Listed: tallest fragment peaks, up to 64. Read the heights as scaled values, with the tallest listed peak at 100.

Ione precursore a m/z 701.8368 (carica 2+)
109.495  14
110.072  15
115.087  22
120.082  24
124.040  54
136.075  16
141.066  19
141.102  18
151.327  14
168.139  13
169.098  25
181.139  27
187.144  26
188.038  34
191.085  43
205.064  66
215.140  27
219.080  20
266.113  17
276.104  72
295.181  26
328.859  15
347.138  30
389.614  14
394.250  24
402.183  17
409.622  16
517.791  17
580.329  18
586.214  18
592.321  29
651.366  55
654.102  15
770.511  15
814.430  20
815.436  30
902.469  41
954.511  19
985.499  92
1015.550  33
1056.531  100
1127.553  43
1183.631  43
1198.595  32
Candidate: GM[Oxidation]AAAGNYAWVNR[Label:13C(6)]
Reliability: 99%
Modified residues: oxidation on M2 and a heavy SILAC label on R13
Formula: C54[13C]6H89N19O18S
Calculated mass: 1401.6555 Da
Precursor error: +2.5 ppm
Intensity explained: 53%
Backbone bonds with an ion: 10 of 12
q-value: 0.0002
Source protein: RNA-splicing ligase RtcB homolog (RTCB, Q9Y3I0)
Taxon: Homo sapiens
Stretches of unproven order: G1-M2, G6-N7
Peak assignments: 136.075 = Imm-Y; 141.066 = b2-CH4SO; 181.139 = y1; 191.085 = int. M[Oxidation]A-CO; 205.064 = b2; 219.080 = int. M[Oxidation]A; 276.104 = b3; 295.181 = y2; 347.138 = b4; 394.250 = y3; 580.329 = y4; 651.366 = y5; 814.430 = y6; 985.499 = y8; 1056.531 = y9; 1127.553 = y10; 1198.595 = y11

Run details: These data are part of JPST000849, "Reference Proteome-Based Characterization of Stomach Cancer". The sample material stems from Homo sapiens. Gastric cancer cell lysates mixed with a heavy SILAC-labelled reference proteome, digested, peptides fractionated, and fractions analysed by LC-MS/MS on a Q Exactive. The sample: strain: SNU-1; material: cells; health: stomach cancer; fraction: fraction 7. Digested with trypsin. For these measurements the instrument was Q Exactive and fragmentation was done by HCD.